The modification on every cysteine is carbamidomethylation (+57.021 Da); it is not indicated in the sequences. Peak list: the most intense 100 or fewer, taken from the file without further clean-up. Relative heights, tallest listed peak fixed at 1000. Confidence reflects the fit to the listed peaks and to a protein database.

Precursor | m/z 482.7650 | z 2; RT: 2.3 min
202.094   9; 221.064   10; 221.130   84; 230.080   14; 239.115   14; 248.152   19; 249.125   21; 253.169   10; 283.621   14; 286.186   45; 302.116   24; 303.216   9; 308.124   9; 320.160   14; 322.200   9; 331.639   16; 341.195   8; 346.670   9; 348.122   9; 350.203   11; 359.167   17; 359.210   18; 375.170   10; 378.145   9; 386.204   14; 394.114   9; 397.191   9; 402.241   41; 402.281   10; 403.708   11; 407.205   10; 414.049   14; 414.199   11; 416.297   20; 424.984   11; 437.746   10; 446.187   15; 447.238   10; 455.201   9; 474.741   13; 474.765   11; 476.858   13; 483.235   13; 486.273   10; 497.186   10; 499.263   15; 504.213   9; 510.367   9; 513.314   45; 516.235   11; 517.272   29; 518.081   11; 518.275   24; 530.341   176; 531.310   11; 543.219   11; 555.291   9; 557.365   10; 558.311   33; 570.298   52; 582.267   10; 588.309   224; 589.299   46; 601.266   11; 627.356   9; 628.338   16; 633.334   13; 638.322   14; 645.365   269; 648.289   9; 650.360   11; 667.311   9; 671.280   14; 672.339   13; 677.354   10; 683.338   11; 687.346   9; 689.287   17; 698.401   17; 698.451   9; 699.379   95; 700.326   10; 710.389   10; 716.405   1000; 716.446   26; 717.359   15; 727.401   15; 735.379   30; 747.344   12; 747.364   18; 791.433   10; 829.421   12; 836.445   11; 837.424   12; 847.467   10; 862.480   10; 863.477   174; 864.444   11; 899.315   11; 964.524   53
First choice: TFADNIRK
Estimated confidence: 99%
Elemental formula: C42H69N13O13
Calculated monoisotopic mass: 963.5138 Da
Precursor mass error: +1.7 ppm
Intensity explained: 61%
Backbone bonds with an ion: 6 of 7
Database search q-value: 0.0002
Measured neutral mass: 963.515 Da
Order not fixed by the main ion series: R7-K8
Labelled peaks: 716.405 -> y6; 645.365 -> y5; 530.341 -> y4; 863.477 -> y7; 699.379 -> y6-NH3; 221.130 -> a2; 964.524 -> precursor; 513.314 -> y4-NH3; 286.186 -> y2-NH3; 249.125 -> b2; 416.297 -> y3; 698.401 -> y6-H2O; 628.338 -> y5-NH3; 499.263 -> int DNIR; 320.160 -> b3; 414.199 -> int ADNI; 627.356 -> y5-H2O; 303.216 -> y2

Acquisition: For digestion, trypsin was used. Which instrument? timsTOF Pro.